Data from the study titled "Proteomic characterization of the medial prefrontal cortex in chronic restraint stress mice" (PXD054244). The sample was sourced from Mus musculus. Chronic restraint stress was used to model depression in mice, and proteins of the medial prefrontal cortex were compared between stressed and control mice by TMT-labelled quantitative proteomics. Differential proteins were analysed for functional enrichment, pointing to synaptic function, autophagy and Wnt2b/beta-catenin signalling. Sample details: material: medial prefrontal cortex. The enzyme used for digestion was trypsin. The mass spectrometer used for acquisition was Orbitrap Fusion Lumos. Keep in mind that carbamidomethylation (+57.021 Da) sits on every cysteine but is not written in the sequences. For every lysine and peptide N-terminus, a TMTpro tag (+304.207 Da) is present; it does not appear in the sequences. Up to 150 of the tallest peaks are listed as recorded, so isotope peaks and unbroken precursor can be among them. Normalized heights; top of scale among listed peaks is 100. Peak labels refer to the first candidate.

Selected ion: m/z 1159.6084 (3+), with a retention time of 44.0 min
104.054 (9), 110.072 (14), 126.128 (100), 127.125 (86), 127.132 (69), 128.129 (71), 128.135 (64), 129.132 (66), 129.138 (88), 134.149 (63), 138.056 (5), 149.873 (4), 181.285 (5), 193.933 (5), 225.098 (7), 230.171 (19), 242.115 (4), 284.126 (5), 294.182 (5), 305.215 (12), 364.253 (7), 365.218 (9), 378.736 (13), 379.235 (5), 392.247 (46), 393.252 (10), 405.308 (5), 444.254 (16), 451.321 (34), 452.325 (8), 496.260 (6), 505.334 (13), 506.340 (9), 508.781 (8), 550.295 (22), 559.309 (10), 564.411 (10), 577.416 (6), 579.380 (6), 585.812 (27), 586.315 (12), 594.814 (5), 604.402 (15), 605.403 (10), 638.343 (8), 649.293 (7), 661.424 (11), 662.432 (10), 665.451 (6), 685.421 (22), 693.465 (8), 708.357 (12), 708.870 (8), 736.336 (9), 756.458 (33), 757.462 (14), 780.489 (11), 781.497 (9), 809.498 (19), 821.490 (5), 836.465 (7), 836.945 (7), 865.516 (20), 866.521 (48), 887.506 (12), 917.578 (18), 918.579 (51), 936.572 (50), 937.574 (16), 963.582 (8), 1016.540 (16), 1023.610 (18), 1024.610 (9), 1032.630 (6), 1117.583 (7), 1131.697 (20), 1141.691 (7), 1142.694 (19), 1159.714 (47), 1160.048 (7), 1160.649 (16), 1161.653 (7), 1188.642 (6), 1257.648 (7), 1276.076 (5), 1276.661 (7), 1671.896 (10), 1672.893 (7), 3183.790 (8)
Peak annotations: 104.054 immonium M, 110.072 immonium H, 126.128 tag reporter, 127.125 tag reporter, 127.132 tag reporter, 128.129 tag reporter, 128.135 tag reporter, 129.132 tag reporter, 129.138 tag reporter, 134.149 tag reporter, 284.126 internal PDA, 294.182 internal PPV, 305.215 cleaved tag, 364.253 a1, 365.218 internal PPVA, 392.247 b1, 393.252 b1 13C, 451.321 y1, 452.325 y1 13C, 496.260 internal PPVAM, 564.411 y2, 638.343 y9²⁺, 649.293 internal PDALDH, 665.451 y3, 685.421 b4, 756.458 b5, 757.462 b5 13C, 836.465 y13²⁺, 887.506 b6, 936.572 y6, 937.574 y6 13C, 1016.540 b7, 1023.610 y7, 1024.610 y7 13C, 1117.583 b8, 1188.642 b9, 1257.648 b10-H2O, 1671.896 y13, 1672.893 y13 13C
Interpretation: SPPVAMETASTGMAAVPDALDHSPSSTLK
Chance of being right: 99%
Elemental formula: C137[13C]14H248N34[15N]4O50S2
Mass error: +6.0 ppm
Intensity explained: 62%
Cleavages seen: 14 of 28
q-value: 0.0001
Neutral mass: 3475.803 Da
Residues whose order the peaks leave open: P2-V4, S10-V16, P17-L20, D21-H22, P24-S26